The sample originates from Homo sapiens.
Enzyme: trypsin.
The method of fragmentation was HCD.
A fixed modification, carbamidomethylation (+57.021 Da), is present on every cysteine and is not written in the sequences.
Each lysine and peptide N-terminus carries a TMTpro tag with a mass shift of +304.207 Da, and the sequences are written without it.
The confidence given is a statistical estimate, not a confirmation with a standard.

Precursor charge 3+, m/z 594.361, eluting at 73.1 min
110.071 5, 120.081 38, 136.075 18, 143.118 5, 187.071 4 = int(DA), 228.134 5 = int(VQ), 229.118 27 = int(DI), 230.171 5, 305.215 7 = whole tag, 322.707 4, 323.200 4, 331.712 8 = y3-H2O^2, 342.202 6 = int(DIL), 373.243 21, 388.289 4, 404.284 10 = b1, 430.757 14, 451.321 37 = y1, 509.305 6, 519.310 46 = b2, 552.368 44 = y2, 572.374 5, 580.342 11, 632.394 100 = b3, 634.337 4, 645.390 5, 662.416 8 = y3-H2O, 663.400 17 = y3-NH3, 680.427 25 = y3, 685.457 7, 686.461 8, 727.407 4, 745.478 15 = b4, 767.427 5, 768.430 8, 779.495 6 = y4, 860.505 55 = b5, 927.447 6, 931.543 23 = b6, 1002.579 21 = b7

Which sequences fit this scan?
{"VDILDAAVQTK": 0.99}